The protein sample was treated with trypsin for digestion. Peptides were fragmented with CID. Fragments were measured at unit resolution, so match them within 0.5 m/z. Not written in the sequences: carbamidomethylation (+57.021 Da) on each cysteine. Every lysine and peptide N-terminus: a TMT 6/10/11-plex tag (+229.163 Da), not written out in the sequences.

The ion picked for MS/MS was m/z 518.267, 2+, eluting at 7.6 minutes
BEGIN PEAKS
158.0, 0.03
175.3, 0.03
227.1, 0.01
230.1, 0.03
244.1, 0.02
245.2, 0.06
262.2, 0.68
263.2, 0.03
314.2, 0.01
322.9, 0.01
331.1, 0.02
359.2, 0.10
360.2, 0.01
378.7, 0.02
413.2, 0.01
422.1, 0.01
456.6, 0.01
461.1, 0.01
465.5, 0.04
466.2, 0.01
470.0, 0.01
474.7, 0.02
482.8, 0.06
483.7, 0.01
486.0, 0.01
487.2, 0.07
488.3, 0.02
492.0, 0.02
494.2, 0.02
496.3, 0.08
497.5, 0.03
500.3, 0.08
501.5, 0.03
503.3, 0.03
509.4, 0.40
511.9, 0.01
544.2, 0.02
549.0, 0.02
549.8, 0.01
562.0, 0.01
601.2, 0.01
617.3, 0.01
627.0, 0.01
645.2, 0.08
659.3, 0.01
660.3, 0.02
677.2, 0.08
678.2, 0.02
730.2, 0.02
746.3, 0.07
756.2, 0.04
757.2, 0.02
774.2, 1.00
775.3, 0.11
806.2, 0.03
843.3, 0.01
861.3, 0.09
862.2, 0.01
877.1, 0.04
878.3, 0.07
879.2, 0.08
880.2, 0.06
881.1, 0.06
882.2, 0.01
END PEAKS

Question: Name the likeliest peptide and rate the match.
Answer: EQGTESR (prob. 0.99)

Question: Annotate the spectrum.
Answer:
158.0  y1-NH3+
245.2  y2-NH3+
262.2  y2+
359.2  b1+
360.2  b1+ isotope
487.2  b2+
488.3  b2+ isotope
509.4  precursor-H2O++
645.2  b4+
677.2  y6+
678.2  y6+ isotope
746.3  a5+
756.2  b5-H2O+
774.2  b5+
775.3  b5+ isotope
861.3  b6+
862.2  b6+ isotope